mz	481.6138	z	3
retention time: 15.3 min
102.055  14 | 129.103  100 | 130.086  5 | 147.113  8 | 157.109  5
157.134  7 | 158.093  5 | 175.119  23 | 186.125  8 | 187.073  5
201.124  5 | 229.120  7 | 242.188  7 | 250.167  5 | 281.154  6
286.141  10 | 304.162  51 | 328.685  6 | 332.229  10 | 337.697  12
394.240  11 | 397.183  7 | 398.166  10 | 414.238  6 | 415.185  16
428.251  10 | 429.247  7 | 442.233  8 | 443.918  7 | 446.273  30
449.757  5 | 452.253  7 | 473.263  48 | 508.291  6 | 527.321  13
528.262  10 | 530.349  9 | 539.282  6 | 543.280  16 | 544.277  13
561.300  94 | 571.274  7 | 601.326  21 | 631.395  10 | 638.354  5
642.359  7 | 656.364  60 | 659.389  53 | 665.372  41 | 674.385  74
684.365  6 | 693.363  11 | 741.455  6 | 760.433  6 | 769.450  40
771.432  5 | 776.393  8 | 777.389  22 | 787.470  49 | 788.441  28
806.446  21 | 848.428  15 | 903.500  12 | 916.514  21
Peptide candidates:
#1 IKADVELIDNGKK: 98%
Monoisotopic mass: 1441.8140 Da
Precursor error: +3.8 ppm
Bonds covered: 10 of 12
Source protein: Shikimate kinase (aroK, Q6M0F1)
Protein's organism: Methanococcus maripaludis
Residues the ladder does not order: A3-D4, G11-K12
Fragment assignments:
102.055  immonium E
129.103  y1-H2O
130.086  y1-NH3
147.113  y1
186.125  int(GK)
187.073  int(AD)
201.124  int(VE-CO)
229.120  int(VE)
242.188  b2
281.154  y5^2+
286.141  int(ADV)
328.685  b6^2+
332.229  y3
337.697  y6^2+
394.240  y7^2+
414.238  int(KADV)
415.185  int(ADVE)
428.251  b4
429.247  y4-NH3
443.918  y12^3+
446.273  y4
449.757  y8-H2O^2+
508.291  y9^2+
527.321  b5
544.277  y5-NH3
561.300  y5
601.326  y11^2+
638.354  b6-H2O
656.364  b6
665.372  y12^2+
674.385  y6
741.455  a7
769.450  b7
787.470  y7
916.514  y8
Likely co-fragmented peptide: RIFIEER (2+, m/z 481.78): y1 175.119, y2 304.162, b4 530.349, b5 659.389, y5 693.363, y6 806.446

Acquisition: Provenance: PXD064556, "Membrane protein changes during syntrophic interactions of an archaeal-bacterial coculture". The study's record names Nitratidesulfovibrio vulgaris str. Hildenborough and Methanococcus maripaludis S2. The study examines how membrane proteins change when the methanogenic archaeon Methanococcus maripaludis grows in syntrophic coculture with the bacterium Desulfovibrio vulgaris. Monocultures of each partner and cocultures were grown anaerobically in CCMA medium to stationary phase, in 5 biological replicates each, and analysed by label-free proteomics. Experimental condition: treatment: monoculture; material: whole cells; medium: CCMA medium, anaerobic, 37 °C; time: stationary phase. Proteolysis: trypsin. The instrument in this experiment was Orbitrap Exploris 480; ions were fragmented by HCD.